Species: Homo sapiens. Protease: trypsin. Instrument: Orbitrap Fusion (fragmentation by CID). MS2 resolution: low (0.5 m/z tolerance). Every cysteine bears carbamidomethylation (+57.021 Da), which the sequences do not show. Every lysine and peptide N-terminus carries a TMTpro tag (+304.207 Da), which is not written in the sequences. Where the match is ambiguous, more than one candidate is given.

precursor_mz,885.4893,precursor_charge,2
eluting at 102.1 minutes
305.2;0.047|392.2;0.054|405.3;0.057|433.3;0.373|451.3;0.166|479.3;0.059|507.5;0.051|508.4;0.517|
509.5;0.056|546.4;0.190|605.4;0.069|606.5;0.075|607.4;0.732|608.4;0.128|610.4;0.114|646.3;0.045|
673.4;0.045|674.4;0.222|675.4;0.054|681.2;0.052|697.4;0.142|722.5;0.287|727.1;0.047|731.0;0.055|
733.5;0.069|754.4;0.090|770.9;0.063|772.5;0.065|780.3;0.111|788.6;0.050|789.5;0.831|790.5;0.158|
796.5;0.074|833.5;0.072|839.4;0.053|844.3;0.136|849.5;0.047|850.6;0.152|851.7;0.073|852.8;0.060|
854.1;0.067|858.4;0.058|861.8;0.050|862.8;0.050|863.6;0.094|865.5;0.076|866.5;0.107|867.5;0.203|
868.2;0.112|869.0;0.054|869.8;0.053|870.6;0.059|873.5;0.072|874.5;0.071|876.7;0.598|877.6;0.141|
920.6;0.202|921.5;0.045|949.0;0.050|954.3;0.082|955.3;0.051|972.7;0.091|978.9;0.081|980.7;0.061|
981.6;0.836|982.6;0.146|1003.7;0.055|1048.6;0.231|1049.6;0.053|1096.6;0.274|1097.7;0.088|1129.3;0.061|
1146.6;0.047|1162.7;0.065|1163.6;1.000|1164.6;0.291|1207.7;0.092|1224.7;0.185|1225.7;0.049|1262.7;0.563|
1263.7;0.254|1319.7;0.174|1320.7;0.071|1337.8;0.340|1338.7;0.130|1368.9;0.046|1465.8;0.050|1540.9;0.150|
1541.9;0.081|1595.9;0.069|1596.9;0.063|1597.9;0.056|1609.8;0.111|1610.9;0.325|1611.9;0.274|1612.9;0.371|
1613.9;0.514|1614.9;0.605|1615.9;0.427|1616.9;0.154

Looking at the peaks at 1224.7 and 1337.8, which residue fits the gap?
gap=113.1; residue=leucine or isoleucine (L/I); residue mass=113.1

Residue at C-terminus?
Lysine (K).

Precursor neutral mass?
First m/z − 1.00728, then × 2: 1768.964 Da.

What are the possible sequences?
QLQDMQDVGK
Reliability: 0.99

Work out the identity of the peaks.
mz,ion
1163.6,b7
981.6,y6
789.5,b4
607.4,y3
876.7,p-H2O 2+
1262.7,b8
508.4,y2
433.3,b1
1337.8,y9
1164.6,b7 isotope
722.5,y4
1096.6,y7
1263.7,b8 isotope
1048.6,b6
674.4,b3
920.6,b5
546.4,b2
1224.7,y8
1319.7,b9
451.3,y1
790.5,b4 isotope
850.6,y5
982.6,y6 isotope
1338.7,y9 isotope
608.4,y3 isotope
1207.7,y8-NH3
1097.7,y7 isotope
851.7,y5 isotope
833.5,y5-NH3
772.5,b4-NH3
405.3,a1
509.5,y2 isotope
675.4,b3 isotope
1049.6,b6 isotope
1225.7,y8 isotope
1146.6,b7-NH3
921.5,b5 isotope

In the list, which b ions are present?
b1, b2, b3, b4, b5, b6, b7, b8 and b9.

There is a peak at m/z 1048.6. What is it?
You are looking at b6 at m/z 1048.6, which corresponds to the first 6 residues (QLQDMQ), charge 1+.

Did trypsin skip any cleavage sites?
No.